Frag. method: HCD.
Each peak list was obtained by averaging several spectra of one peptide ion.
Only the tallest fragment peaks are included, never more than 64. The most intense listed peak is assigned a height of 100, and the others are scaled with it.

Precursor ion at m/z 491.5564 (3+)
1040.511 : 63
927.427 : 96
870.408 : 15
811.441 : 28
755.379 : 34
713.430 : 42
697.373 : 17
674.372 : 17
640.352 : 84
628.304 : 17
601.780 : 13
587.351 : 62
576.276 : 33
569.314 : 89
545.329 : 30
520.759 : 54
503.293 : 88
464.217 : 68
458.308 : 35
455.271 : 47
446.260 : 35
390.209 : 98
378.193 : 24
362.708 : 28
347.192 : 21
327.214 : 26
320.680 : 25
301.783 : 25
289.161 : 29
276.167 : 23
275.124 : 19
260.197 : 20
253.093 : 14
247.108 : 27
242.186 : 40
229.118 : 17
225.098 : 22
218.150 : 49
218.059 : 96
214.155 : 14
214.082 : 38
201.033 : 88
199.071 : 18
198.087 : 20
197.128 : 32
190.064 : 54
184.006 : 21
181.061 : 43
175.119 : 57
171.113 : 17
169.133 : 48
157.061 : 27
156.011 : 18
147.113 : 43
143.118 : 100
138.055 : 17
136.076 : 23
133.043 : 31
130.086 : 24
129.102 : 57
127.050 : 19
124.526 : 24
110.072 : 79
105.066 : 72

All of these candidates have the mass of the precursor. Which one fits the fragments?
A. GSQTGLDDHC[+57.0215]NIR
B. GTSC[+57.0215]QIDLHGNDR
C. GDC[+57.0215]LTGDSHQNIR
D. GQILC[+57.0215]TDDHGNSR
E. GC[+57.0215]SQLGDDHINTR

GC[+57.0215]SQLGDDHINTR, labeled E.

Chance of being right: 99%
Annotation: y1 (175.119), y2 (276.167), y3 (390.209), y4 (503.293), y5 (640.352), y5 2+ (320.680), y6 (755.379), y6 2+ (378.193), y7 (870.408), y8 (927.427), y8 2+ (464.217), y9 (1040.511), y9 2+ (520.759), y11 2+ (628.304), b2 (218.059), y10-NH3 2+ (576.276), a2 (190.064), imm. H (110.072), imm. C(cam) (133.043)